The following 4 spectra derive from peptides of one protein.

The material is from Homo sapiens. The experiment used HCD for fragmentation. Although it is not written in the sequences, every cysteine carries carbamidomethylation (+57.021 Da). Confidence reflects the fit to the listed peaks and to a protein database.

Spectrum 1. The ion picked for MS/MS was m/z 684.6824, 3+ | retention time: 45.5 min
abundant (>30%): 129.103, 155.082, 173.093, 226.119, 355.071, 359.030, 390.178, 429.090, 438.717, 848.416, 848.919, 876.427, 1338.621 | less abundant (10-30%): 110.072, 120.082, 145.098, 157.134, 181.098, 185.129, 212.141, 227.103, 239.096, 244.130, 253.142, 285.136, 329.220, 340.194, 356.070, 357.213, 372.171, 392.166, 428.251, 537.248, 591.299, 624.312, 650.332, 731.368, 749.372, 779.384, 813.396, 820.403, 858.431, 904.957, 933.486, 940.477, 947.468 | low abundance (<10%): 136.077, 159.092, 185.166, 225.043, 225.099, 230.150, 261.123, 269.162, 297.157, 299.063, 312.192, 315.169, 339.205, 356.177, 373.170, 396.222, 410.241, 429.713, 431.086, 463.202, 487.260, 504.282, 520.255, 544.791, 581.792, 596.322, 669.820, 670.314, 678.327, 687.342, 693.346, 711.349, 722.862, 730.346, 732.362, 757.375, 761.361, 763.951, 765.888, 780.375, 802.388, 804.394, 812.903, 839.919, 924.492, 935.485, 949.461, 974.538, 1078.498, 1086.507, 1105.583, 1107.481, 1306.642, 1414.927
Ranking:
#1 ATALAGTKPYMAPEIFHSF (0.99)
Peaks accounted for:
| m/z | ion |
|---|---|
| 110.072 | imm. H |
| 120.082 | imm. F |
| 136.077 | imm. Y |
| 145.098 | a2 |
| 155.082 | b2-H2O |
| 157.134 | int. AL-CO |
| 173.093 | b2 |
| 185.129 | int. AL |
| 212.141 | int. TK-H2O |
| 225.099 | int. HS |
| 226.119 | b3-H2O |
| 227.103 | int. PE |
| 230.150 | int. TK |
| 244.130 | b3 |
| 261.123 | int. PY |
| 285.136 | int. FH |
| 329.220 | a4 |
| 339.205 | b4-H2O |
| 357.213 | b4 |
| 372.171 | y3-H2O |
| 390.178 | y3 |
| 392.166 | int. PYM |
| 410.241 | b5-H2O |
| 428.251 | b5 |
| 429.713 | y7-H2O²⁺ |
| 438.717 | y7²⁺ |
| 463.202 | int. PYMA |
| 487.260 | int. PEIF |
| 537.248 | y4 |
| 624.312 | int. PEIFH |
| 650.332 | y5 |
| 669.820 | y11²⁺ |
| 693.346 | b14-NH3²⁺ |
| 711.349 | int. PEIFHS |
| 761.361 | y6-H2O |
| 812.903 | y14²⁺ |
| 848.416 | y15²⁺ |
| 848.919 | y15²⁺+i |
| 876.427 | y7 |
| 904.957 | y16²⁺ |
| 940.477 | y17²⁺ |
| 947.468 | y8 |
| 974.538 | b10 |
| 1078.498 | y9 |
| 1105.583 | b11 |
| 1338.621 | y11 |

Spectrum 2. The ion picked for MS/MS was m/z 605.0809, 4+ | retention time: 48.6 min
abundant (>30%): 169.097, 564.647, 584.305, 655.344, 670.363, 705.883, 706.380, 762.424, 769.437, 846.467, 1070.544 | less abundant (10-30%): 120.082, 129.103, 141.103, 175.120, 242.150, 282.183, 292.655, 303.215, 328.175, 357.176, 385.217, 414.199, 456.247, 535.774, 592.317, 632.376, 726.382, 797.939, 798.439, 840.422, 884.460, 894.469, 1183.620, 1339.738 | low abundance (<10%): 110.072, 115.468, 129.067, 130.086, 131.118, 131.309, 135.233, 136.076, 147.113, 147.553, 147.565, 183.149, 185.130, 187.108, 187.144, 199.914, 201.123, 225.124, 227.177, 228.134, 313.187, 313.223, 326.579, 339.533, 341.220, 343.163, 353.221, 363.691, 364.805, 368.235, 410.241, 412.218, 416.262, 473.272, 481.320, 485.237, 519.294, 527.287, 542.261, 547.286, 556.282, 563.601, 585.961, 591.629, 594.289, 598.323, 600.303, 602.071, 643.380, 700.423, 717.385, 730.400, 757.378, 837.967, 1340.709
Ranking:
#1 LQDVQAAPALAGVLWDHLSEKR (0.99)
Peaks accounted for:
| m/z | ion |
|---|---|
| 110.072 | imm. H |
| 129.067 | int. AG |
| 141.103 | int. AP-CO |
| 169.097 | int. AP |
| 175.120 | y1 |
| 185.130 | int. AL |
| 201.123 | int. LS |
| 225.124 | b2-NH3 |
| 228.134 | int. VQ |
| 242.150 | b2 |
| 282.183 | int. PAL |
| 303.215 | y2 |
| 313.187 | int. ALAG |
| 341.220 | int. LAGV |
| 343.163 | int. QDV |
| 353.221 | int. APAL |
| 357.176 | b3 |
| 385.217 | y6²⁺ |
| 410.241 | int. PALAG |
| 414.199 | int. DVQA |
| 456.247 | b4 |
| 519.294 | y4 |
| 535.774 | y8²⁺ |
| 564.647 | y15³⁺ |
| 584.305 | b5 |
| 592.317 | y9²⁺ |
| 632.376 | y5 |
| 655.344 | b6 |
| 670.363 | y11²⁺ |
| 705.883 | y12²⁺ |
| 706.380 | y12²⁺+i |
| 726.382 | b7 |
| 762.424 | y13²⁺ |
| 769.437 | y6 |
| 797.939 | y14²⁺ |
| 798.439 | y14²⁺+i |
| 837.967 | y15-NH3²⁺ |
| 846.467 | y15²⁺ |
| 884.460 | y7 |
| 894.469 | b9 |
| 1070.544 | y8 |
| 1183.620 | y9 |

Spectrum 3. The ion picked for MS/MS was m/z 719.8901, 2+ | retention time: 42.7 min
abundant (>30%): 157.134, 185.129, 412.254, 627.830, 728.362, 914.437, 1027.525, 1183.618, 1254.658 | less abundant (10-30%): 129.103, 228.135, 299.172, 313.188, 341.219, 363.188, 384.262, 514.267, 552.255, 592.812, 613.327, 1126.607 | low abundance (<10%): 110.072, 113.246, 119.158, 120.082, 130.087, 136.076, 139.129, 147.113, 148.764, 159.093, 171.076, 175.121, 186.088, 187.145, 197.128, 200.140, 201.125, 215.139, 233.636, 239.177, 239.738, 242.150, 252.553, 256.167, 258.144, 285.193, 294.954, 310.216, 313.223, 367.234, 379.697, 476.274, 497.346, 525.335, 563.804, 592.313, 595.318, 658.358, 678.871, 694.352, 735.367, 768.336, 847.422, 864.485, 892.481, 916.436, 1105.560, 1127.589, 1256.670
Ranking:
#1 ALAGVLWDHLSEK (0.99)
Peaks accounted for:
| m/z | ion |
|---|---|
| 110.072 | imm. H |
| 129.103 | y1-H2O |
| 130.087 | y1-NH3 |
| 147.113 | y1 |
| 157.134 | a2 |
| 159.093 | imm. W |
| 185.129 | b2 |
| 201.125 | int. LS |
| 228.135 | int. AGV |
| 242.150 | int. LAG |
| 256.167 | b3 |
| 258.144 | y2-H2O |
| 285.193 | a4 |
| 313.188 | b4 |
| 341.219 | int. LAGV |
| 363.188 | y3 |
| 384.262 | a5 |
| 412.254 | b5 |
| 476.274 | y4 |
| 497.346 | a6 |
| 514.267 | y8²⁺ |
| 525.335 | b6 |
| 552.255 | int. LWDH |
| 563.804 | y9²⁺ |
| 592.313 | y10²⁺ |
| 595.318 | y5-H2O |
| 613.327 | y5 |
| 627.830 | y11²⁺ |
| 728.362 | y6 |
| 914.437 | y7 |
| 1027.525 | y8 |
| 1126.607 | y9 |
| 1183.618 | y10 |
| 1254.658 | y11 |

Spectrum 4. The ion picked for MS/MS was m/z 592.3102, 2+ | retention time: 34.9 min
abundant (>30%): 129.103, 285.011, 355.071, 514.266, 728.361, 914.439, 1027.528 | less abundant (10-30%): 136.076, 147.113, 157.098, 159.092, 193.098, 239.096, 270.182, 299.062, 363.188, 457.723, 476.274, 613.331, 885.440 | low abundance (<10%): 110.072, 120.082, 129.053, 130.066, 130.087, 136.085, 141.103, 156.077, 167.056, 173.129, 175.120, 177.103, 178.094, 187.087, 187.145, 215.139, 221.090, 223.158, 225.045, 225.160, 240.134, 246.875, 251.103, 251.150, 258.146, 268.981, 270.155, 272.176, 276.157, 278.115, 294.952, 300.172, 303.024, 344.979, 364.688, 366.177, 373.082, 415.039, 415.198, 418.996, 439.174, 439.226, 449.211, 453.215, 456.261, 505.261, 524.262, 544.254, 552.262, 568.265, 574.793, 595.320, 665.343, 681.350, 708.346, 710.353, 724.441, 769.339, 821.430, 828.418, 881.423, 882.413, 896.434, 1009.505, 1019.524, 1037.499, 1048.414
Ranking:
#1 GVLWDHLSEK (0.99)
Peaks accounted for:
| m/z | ion |
|---|---|
| 110.072 | imm. H |
| 129.103 | a2 |
| 130.087 | y1-NH3 |
| 147.113 | y1 |
| 157.098 | b2 |
| 159.092 | imm. W |
| 223.158 | int. HL-CO |
| 251.150 | int. HL |
| 258.146 | y2-H2O |
| 270.182 | b3 |
| 272.176 | int. LW-CO |
| 276.157 | y2 |
| 300.172 | int. LW |
| 363.188 | y3 |
| 366.177 | int. DHL |
| 415.198 | int. LWD |
| 439.174 | int. WDH |
| 449.211 | y7-NH3²⁺ |
| 456.261 | b4 |
| 457.723 | y7²⁺ |
| 476.274 | y4 |
| 505.261 | y8-H2O²⁺ |
| 514.266 | y8²⁺ |
| 552.262 | int. LWDH |
| 595.320 | y5-H2O |
| 613.331 | y5 |
| 708.346 | b6 |
| 710.353 | y6-H2O |
| 728.361 | y6 |
| 821.430 | b7 |
| 896.434 | y7-H2O |
| 914.439 | y7 |
| 1009.505 | y8-H2O |
| 1027.528 | y8 |
| 1037.499 | b9 |

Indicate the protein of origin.
Serine/threonine-protein kinase 32C (STK32C, Q86UX6).

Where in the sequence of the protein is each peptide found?
ATALAGTKPYMAPEIFHSF (247-265), LQDVQAAPALAGVLWDHLSEKR (344-365), ALAGVLWDHLSEK (352-364), GVLWDHLSEK (355-364).

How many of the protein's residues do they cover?
Residue count: 41 covered of 486 total (8%).